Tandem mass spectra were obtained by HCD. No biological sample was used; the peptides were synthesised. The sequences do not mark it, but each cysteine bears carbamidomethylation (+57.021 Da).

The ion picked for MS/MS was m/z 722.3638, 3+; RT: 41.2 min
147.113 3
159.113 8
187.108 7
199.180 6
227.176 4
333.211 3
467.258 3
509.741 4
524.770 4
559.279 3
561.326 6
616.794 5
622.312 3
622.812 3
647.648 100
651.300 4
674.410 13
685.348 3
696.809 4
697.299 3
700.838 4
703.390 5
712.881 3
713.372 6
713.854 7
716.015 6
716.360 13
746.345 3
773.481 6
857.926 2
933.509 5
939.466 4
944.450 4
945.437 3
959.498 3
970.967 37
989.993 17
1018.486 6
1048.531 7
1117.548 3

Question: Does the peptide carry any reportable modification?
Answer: No, there is none to report.

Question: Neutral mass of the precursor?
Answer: With 1.00728 as the proton mass, (m/z − 1.00728) × 3 = 2164.070 Da.

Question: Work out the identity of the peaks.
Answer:
- 989.993: y18²⁺
- 674.410: y6
- 716.360: precursor-H2O³⁺
- 159.113: a2
- 1048.531: y9
- 187.108: b2
- 1018.486: b10
- 561.326: y5
- 773.481: y7
- 933.509: y8
- 616.794: b12²⁺
- 696.809: b13²⁺
- 509.741: b10²⁺
- 939.466: y17²⁺
- 524.770: y9²⁺
- 746.345: b14²⁺
- 467.258: y8²⁺
- 559.279: b11²⁺
- 622.812: y11-H2O²⁺
- 333.211: y3
- 1117.548: b11
- 147.113: y1

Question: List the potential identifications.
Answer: SVTSVRDSADVDCVLDLSVK 0.99

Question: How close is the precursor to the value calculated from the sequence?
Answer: The calculated m/z equals 722.3633; accordingly, the error equals +0.6 ppm.